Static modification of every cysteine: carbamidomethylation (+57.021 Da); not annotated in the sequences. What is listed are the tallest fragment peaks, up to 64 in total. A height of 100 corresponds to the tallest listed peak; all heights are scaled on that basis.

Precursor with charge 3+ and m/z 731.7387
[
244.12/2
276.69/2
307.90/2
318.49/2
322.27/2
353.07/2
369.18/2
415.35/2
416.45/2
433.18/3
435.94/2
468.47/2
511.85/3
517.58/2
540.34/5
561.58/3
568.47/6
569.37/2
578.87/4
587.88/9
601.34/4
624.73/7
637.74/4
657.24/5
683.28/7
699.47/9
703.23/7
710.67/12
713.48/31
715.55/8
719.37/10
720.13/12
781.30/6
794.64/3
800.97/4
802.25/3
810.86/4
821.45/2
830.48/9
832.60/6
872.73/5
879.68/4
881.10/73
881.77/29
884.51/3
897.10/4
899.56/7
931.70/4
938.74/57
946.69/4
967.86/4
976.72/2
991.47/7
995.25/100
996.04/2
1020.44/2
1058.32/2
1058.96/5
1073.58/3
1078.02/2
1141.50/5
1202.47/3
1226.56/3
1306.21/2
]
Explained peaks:
683.28: y6
830.48: y7
832.60: y14^2
881.10: y15^2
587.88: y15^3
938.74: y16^2
995.25: y17^2
433.18: b4
624.73: b11^2
Proposed peptides:
#1 GM(ox)LDPLE(me)VHLLDFPNIVIK	80%

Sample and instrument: Origin (species): Homo sapiens. Conditions of this sample: strain: MCF-7; material: cells; extract: immunoprecipitate, in-gel trypsin digest. Digestion: trypsin. Fragment masses are of low resolution, good to about 0.5 m/z.